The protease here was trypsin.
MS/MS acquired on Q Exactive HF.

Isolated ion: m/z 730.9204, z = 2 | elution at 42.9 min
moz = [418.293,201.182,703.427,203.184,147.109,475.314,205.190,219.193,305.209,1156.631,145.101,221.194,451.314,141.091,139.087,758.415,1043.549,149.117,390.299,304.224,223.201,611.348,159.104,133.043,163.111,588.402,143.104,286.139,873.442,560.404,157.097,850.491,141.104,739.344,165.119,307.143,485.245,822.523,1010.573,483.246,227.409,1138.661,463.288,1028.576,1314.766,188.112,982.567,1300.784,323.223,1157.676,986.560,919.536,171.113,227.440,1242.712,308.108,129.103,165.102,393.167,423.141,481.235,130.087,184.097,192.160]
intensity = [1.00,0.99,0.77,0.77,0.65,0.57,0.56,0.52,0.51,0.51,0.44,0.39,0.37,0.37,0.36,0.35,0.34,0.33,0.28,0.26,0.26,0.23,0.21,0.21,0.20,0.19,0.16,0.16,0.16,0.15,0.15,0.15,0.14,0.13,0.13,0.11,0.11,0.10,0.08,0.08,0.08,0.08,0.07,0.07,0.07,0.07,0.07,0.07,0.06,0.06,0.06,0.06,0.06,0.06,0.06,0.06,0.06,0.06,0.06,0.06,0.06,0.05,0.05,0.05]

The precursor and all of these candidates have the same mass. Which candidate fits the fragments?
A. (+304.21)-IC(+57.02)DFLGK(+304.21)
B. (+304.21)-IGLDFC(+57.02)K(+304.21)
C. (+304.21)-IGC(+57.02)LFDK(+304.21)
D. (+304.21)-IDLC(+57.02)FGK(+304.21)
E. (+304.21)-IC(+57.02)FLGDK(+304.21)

The answer is B.

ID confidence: 0.99
Labelled peaks:
451.314 y1
611.348 y2
758.415 y3
873.442 y4
1043.549 y6
418.293 b1
475.314 b2
588.402 b3
703.427 b4
850.491 b5
390.299 a1
560.404 a3
286.139 GLD internal
133.043 Imm-C(cam)